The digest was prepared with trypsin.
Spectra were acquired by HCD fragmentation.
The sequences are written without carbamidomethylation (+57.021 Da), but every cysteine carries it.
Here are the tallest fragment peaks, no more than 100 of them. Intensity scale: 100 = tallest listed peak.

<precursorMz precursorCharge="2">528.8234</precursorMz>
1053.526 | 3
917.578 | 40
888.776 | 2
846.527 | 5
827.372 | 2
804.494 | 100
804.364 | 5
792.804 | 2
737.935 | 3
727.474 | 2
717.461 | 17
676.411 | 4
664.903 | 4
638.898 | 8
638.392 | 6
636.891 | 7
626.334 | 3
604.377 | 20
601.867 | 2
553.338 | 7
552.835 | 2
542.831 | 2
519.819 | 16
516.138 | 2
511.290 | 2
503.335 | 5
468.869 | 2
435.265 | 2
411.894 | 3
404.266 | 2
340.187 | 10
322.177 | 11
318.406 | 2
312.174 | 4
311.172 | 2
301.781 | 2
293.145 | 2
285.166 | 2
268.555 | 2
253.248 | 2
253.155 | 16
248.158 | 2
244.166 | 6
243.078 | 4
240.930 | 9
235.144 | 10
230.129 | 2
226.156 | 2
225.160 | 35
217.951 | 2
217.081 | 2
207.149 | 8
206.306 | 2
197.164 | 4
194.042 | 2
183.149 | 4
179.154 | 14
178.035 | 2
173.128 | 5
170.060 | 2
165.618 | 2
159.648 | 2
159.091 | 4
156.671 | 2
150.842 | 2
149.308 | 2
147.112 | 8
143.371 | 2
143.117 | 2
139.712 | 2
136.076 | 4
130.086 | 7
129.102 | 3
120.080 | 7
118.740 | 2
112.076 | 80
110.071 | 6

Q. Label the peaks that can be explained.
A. 147.11 [y1 +K], 248.16 [y2 +T], 404.27 [y3 +R], 503.34 [y4 +V], 604.38 [y5 +T], 717.46 [y6 +I], 804.49 [y7 +S], 917.58 [y8 +L], 253.16 [b2 +(+42.01)-PL], 340.19 [b3 +S], 129.10 [y1-H2O], 130.09 [y1-NH3], 235.14 [b2-H2O], 322.18 [b3-H2O], 112.08 [a1], 225.16 [a2], 519.82 [parent-H2O²⁺]

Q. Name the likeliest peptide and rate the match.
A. (+42.01)-PLSITVRTK
Estimated probability: 99%

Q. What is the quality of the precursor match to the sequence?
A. Error -1.6 ppm vs. calculated m/z 528.8242.

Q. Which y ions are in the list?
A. y1, y2, y3, y4, y5, y6, y7 and y8.

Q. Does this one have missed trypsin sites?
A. Yes, 1: after R7.

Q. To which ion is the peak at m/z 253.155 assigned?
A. m/z 253.155 corresponds to b2, i.e. the first 2 residues (PL), charge 1+.